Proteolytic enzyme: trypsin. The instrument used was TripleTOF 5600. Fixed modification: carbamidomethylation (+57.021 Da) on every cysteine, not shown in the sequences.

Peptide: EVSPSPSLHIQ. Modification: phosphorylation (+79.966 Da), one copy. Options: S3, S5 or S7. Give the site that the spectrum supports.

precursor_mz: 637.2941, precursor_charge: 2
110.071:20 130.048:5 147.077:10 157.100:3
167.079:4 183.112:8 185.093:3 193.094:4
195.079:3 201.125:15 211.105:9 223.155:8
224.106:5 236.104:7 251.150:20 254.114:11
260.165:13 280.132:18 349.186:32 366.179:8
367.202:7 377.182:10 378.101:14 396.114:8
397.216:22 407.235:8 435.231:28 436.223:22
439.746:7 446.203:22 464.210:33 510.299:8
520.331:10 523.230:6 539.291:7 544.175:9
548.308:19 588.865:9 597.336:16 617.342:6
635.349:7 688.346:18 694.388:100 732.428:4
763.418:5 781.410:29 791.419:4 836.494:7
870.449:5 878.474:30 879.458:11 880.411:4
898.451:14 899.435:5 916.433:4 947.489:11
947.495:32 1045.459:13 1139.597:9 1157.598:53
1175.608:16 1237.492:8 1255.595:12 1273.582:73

The site turns out to be S3: EVS[+79.9663]PSPSLHIQ. Modification at S3 explains b3 at 396.114, y7 at 781.410 and y8 at 878.474; modification at S5 does not. S3 fits y6 at 694.388, y7 at 781.410 and y8 at 878.474; the alternative, S7, fails to.

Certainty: almost certain
What each peak is:
ion	m/z
y1	147.08
y2	260.17
y3	397.22
y4	510.30
y5	597.34
y6	694.39
y7	781.41
y8	878.47
y8^2	439.75
y9	1045.46
y9^2	523.23
b3	396.11
y1-17	130.05
y7-18	763.42
y9-98	947.50
b2-18	211.11
b3-18	378.10
a2	201.13
p	1273.58
int(PSLH)	435.23
Imm-H	110.07